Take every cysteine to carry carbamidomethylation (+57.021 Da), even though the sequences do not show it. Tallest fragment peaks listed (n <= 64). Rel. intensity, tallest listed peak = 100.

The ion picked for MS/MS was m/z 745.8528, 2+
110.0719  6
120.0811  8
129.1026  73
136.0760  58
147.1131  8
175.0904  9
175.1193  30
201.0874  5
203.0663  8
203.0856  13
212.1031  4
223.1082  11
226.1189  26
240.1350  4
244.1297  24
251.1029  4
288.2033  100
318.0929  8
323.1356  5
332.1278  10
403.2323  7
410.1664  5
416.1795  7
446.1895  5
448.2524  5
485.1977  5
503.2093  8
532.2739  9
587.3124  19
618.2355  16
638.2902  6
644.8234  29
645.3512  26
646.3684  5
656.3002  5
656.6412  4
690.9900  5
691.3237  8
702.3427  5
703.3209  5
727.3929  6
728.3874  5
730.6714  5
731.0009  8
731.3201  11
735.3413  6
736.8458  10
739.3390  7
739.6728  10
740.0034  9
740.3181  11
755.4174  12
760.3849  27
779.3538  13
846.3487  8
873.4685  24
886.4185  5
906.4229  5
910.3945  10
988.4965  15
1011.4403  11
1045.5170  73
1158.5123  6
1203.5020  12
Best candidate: SDDKGDIDIEDLR (confident, 99%)
PTMs: none | Elemental formula: C60H99N17O27 | Theoretical neutral mass: 1489.6896 Da | Precursor error: +0.9 ppm | Share of listed intensity explained: 54% | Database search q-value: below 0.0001 | Source protein: Glycine cleavage system P protein (Esi_0221_0023, D7FRW0) | Position in protein: 654-666 | Measured neutral mass: 1489.691 Da
Fragment assignments:
175.1193 → y1
203.0663 → b2
244.1297 → int. DK
288.2033 → y2
318.0929 → b3
403.2323 → y3
416.1795 → int. DDKG
446.1895 → b4
485.1977 → b5-18
503.2093 → b5
532.2739 → y4
587.3124 → y10(2+)
618.2355 → b6
644.8234 → y11(2+)
645.3512 → y5
702.3427 → y12(2+)
731.3201 → b7
736.8458 → p-18(2+)
760.3849 → y6
846.3487 → b8
873.4685 → y7
988.4965 → y8
1045.5170 → y9
1203.5020 → b11
Further peaks fit a co-eluting peptide: MAEFTMSEDTATR (2+, m/z 745.32): b2 203.0856, b3 332.1278, y4 448.2524, y7 779.3538, y8 910.3945, y9 1011.4403, y10 1158.5123

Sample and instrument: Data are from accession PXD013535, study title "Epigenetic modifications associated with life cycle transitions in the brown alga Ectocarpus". Organism(s): Ectocarpus siliculosus. The protein sample was treated with trypsin for digestion. These are HCD spectra acquired on Q Exactive HF-X.